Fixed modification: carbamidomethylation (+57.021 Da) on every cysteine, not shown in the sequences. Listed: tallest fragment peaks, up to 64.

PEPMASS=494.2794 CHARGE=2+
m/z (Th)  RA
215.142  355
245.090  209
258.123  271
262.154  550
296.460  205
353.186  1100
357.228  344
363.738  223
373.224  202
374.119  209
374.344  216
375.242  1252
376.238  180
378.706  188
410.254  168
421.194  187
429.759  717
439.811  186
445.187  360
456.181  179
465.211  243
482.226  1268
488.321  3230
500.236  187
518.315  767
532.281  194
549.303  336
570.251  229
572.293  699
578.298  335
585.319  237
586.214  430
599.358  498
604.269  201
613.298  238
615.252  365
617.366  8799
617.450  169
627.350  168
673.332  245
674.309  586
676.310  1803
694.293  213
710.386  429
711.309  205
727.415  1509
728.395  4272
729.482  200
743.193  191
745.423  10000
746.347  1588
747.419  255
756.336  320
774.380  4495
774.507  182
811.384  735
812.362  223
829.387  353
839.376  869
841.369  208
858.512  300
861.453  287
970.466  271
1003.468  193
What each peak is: 262.154 y2 +SR | 375.242 y3 +I | 488.321 y4 +I | 617.366 y5 +E | 745.423 y6 +Q | 858.512 y7 +L | 429.759 y7++ | 500.236 b4 | 357.228 y3-H2O | 599.358 y5-H2O | 727.415 y6-H2O | 728.395 y6-NH3 | 353.186 b3-H2O | 482.226 b4-H2O | 215.142 a2
First choice: ELQEIISR
Estimated confidence: 99%
PTMs: none
Formula: C42H74N12O15
Mass error: +4.6 ppm
Measured neutral mass: 986.544 Da
Stretches of unproven order: S7-R8

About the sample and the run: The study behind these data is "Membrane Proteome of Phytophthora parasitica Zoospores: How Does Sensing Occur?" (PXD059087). The sample originates from Phytophthora nicotianae. The sample: material: zoospore flagella membrane fraction; time: zoospore stage; medium: V8 liquid medium, then 2% water agar for 7 days, zoospores released in water; extract: membrane-enriched (Mem-PER), SDS-PAGE gel band in-gel tryptic digest. Proteolytic enzyme: trypsin. The mass spectrometer used for acquisition was timsTOF Pro.